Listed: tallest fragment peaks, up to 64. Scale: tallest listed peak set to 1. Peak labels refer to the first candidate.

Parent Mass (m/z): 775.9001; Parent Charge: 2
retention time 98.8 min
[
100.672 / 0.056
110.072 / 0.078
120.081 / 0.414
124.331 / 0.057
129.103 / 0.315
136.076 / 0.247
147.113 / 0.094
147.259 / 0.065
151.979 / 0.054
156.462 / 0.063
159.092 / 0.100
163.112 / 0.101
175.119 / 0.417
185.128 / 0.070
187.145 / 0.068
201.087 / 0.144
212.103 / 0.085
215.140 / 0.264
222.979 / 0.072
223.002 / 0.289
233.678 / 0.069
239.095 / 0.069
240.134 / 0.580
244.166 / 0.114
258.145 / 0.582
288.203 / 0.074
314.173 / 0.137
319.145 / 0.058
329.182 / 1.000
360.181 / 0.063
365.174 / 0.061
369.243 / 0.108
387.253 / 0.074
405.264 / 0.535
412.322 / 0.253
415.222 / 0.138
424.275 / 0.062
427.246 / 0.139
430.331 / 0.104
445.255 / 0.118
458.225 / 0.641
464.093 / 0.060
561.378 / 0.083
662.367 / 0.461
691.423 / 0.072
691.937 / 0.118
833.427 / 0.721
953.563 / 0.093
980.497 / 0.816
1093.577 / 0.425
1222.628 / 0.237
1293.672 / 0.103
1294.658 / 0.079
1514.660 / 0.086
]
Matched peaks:
* 329.182 = b3
* 980.497 = y8
* 833.427 = y7
* 458.225 = b4
* 258.145 = b2
* 240.134 = b2-H2O
* 662.367 = y5
* 1093.577 = y9
* 175.119 = y1
* 120.081 = immonium F
* 136.076 = immonium Y
* 1222.628 = y10
* 201.087 = int AE
* 314.173 = int IAE
* 1293.672 = y11
* 212.103 = int NP
* 288.203 = y2
* 185.128 = int IA
Peptide: [+43.0058]-TIAEIFGNPNYLR (prob. 0.99)
Modifications: carbamylation on the N-terminus
Formula: C70H107N19O21
Theoretical neutral mass: 1549.7889 Da
Precursor mass error: -2.1 ppm
Matched intensity: 63%
Cleavages seen: 8 of 12
Protein match: 26S proteasome non-ATPase regulatory subunit 5 (PSMD5, Q16401)
Measured neutral mass: 1549.786 Da

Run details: In terms of species, the sample is from Homo sapiens. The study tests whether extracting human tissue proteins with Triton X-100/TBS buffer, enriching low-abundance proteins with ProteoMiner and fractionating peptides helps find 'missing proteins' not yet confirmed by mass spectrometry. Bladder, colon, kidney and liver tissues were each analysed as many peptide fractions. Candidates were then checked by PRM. The proteins were cleaved with trypsin. Fragmentation: HCD.